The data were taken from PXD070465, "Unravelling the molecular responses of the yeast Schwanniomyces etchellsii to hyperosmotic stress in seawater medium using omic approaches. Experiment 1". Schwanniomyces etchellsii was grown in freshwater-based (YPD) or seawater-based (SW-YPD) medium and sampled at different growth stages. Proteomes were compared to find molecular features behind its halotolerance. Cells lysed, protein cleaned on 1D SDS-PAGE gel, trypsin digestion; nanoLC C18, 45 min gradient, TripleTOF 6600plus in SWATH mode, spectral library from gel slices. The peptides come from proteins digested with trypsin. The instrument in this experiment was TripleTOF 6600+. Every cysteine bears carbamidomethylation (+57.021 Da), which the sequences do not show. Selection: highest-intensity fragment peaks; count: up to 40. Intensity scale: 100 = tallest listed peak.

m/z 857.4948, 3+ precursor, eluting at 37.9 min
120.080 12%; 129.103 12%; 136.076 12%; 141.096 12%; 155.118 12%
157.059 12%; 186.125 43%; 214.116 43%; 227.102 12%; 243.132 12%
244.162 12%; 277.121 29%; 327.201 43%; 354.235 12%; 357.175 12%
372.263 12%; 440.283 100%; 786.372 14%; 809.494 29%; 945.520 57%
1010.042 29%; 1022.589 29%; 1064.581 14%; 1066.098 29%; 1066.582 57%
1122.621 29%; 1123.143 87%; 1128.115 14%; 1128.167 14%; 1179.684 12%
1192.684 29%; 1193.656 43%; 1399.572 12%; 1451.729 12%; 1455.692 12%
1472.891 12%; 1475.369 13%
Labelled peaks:
1192.684: y10
945.520: y16²⁺
1066.098: y18²⁺ +LQ
1122.621: y19²⁺ +L
214.116: b2 +NV
327.201: b3 +I
440.283: b4 +L
809.494: b7 +LQQ
129.103: y1-H2O
186.125: a2
136.076: imm. Y
Likeliest peptide: NVILLQQTNQLIGLYSIIRDQK
Assignment confidence: fairly confident
Alternative assignments: none
Modifications: none; Chemical formula: C115H196N32O34; Calculated mass: 2569.4592 Da; Neutral mass: 2569.463 Da